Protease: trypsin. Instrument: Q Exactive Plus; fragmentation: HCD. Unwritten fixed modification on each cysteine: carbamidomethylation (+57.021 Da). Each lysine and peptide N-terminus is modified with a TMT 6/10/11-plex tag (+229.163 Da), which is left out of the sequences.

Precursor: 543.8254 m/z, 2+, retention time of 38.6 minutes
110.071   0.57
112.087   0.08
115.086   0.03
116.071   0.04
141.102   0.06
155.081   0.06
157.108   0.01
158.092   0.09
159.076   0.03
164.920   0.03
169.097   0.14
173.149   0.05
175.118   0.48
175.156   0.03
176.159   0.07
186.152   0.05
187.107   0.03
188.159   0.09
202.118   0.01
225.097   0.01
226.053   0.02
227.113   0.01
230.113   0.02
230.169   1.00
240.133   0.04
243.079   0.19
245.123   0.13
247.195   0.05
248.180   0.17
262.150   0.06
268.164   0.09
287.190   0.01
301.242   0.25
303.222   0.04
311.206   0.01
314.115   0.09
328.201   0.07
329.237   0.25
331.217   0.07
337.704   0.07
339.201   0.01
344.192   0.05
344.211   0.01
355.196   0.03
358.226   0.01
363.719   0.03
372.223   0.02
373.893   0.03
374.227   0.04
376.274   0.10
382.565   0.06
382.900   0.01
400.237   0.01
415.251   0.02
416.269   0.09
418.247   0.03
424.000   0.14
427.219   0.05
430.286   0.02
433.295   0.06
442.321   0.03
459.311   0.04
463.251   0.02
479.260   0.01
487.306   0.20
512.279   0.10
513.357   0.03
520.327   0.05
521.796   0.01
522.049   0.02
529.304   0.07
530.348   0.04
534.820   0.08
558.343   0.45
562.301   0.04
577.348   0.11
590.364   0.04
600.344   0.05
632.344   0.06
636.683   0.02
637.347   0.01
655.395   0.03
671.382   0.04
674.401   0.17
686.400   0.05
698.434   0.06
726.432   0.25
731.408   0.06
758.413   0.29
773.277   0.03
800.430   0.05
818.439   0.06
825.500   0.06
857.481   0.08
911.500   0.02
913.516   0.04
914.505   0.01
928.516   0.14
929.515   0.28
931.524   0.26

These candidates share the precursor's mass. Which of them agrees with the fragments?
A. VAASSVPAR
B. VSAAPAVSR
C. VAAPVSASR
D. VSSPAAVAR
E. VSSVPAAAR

B (VSAAPAVSR). Matched fragment ions of the b and y series: 6 for A, 13 for B, 6 for C, 7 for D and 5 for E.

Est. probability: 99%
Peaks accounted for: cleaved tag at 230.169; y1 at 175.118; b4 at 558.343; y8 at 758.413; b1 at 329.237; a1 at 301.242; b6 at 726.432; b3 at 487.306; y2-NH3 at 245.123; y5-NH3 at 512.279; int PAV at 268.164; b2 at 416.269; y1-NH3 at 158.092; precursor-H2O++ at 534.820; R-NH3 immonium at 112.087; y5 at 529.304; b7 at 825.500; y2 at 262.150; a6 at 698.434; y3-NH3 at 344.192; y6 at 600.344; y7 at 671.382; int AAP at 240.133; a3 at 459.311; a4 at 530.348; b5 at 655.395; int PAVS at 355.196; int SAA at 230.113; y1-H2O at 157.108; int APAV at 339.201